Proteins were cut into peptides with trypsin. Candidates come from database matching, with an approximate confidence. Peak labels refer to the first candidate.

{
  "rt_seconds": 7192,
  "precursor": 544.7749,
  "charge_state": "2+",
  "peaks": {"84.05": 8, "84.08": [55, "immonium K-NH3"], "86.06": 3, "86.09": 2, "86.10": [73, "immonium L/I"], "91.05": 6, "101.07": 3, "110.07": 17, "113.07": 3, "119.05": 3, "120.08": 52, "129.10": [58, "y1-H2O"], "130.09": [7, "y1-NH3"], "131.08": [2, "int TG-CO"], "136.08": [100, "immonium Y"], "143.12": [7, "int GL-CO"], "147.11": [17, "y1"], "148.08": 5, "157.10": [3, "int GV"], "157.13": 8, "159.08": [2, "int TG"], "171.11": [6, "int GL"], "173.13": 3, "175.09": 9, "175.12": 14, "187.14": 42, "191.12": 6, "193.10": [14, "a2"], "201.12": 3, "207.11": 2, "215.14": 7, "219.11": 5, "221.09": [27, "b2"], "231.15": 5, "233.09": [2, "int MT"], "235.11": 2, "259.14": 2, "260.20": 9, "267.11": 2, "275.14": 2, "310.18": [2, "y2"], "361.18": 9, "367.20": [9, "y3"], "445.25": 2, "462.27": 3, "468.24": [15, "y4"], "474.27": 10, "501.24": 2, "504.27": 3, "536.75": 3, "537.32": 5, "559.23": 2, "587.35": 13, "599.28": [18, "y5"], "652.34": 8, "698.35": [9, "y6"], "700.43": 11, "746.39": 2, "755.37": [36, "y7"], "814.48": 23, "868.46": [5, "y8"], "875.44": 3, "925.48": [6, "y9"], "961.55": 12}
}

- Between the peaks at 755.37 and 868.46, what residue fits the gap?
  Peak-to-peak difference 113.09; matches leucine or isoleucine (L/I), residue mass 113.08.

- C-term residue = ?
  The residue is lysine (K).

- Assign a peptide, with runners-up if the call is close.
  YGLGVMTGYK
Probability correct: 99%
Other contenders: none in contention

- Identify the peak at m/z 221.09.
  The peak at m/z 221.09 belongs to b2, i.e. the first 2 residues (YG), charge 1+.

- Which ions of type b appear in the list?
  b2.

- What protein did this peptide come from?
  Outer membrane protein (B0X41_01985, A0AB36KDL6, Helicobacter pylori), residues 154 to 163 (not unique: other genes encoding it, 36).

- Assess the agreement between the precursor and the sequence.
  Since the calculated m/z is 544.7759, the error works out to -1.8 ppm.